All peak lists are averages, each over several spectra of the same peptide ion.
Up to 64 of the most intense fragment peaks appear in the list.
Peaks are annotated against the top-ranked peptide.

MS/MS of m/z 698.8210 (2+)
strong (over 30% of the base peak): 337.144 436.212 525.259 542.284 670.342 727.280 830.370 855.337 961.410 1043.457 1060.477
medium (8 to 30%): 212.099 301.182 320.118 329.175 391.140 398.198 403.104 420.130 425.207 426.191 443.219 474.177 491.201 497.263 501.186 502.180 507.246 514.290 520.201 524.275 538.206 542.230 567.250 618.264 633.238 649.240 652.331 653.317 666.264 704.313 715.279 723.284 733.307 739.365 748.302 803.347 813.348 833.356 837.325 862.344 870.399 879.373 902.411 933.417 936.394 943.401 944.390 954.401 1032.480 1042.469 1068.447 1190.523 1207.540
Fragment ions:
337.144,y(3)
436.212,y(4)
567.250,y(5)
727.280,y(6)
855.337,y(7)
954.401,y(8)
1068.447,y(9)
329.175,b(4)
443.219,b(5)
542.284,b(6)
670.342,b(7)
830.370,b(8)
961.410,b(9)
1060.477,b(10)
1207.540,b(11)
320.118,y(3)-NH3
212.099,b(3)-H2O
425.207,b(5)-H2O
426.191,b(5)-NH3
524.275,b(6)-H2O
525.259,b(6)-NH3
652.331,b(7)-H2O
653.317,b(7)-NH3
813.348,b(8)-NH3
943.401,b(9)-H2O
944.390,b(9)-NH3
1042.469,b(10)-H2O
1043.457,b(10)-NH3
1190.523,b(11)-NH3
301.182,a(4)
514.290,a(6)
933.417,a(9)
1032.480,a(10)
391.140,int. C(cam)MV
420.130,int. QC(cam)M
538.206,int. C(cam)MVF
Plausible peptides:
1. GTAVNVQC(cam)MVFGN - 99%
Modifications: carbamidomethylation on C8
Elemental formula: C58H93N17O19S2
Share of listed intensity explained: 73%

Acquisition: Sample source (organism): Zea mays. Fragment ions were generated by CID.